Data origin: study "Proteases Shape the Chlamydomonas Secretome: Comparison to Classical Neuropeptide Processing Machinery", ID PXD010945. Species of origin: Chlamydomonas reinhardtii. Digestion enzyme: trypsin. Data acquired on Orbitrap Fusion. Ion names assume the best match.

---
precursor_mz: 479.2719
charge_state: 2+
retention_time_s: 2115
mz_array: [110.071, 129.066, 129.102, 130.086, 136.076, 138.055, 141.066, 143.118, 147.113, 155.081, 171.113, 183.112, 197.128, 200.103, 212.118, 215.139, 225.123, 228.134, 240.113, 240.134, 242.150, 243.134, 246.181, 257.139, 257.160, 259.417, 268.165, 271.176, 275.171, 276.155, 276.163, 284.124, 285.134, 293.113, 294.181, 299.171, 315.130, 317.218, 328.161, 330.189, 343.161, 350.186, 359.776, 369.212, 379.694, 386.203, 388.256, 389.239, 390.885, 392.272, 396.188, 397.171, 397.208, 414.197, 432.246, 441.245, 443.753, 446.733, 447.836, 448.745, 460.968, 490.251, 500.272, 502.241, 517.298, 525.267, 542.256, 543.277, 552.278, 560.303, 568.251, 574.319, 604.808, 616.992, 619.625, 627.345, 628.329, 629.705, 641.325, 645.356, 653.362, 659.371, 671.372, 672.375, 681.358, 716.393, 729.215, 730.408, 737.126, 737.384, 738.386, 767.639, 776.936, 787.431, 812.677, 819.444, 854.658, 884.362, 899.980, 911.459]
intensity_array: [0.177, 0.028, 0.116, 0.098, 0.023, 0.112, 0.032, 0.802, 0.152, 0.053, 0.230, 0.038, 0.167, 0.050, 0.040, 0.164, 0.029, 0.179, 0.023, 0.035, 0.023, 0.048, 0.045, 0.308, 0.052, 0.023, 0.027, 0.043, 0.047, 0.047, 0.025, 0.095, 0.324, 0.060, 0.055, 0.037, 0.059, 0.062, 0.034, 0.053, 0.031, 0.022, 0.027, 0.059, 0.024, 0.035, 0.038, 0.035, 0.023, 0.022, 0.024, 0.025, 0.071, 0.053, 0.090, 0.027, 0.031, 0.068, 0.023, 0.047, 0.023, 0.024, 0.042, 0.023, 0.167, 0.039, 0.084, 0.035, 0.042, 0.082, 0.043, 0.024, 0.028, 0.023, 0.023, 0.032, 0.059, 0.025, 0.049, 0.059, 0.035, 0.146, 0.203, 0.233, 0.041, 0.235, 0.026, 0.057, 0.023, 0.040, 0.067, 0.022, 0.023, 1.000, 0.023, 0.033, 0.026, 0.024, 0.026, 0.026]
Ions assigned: y1 at 147.113; y2 at 246.181; y3 at 317.218; y4 at 432.246; y5 at 560.303; y6 at 659.371; y6 2+ at 330.189; y7 at 730.408; y8 at 787.431; y9 2+ at 443.753; b2 at 171.113; b3 at 228.134; b4 at 299.171; b7 at 641.325; y1-H2O at 129.102; y1-NH3 at 130.086; y5-NH3 at 543.277; a2 at 143.118; a4 at 271.176; internal QDA at 315.130; internal VQD at 343.161; internal AVQD at 414.197
Proposed sequence: AVGAVQDAVK
Match confidence: 0.99
Chemical formula: C41H72N12O14 | Calculated mass: 956.5291 Da | Precursor mass error: +0.2 ppm | Share of listed intensity explained: 43% | Bonds covered: 9 of 9 | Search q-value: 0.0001 | From protein: Ysc84 actin-binding domain-containing protein (CHLRE_12g541600v5, A8IYW5) | Residues: 13-22 | Species: Chlamydomonas reinhardtii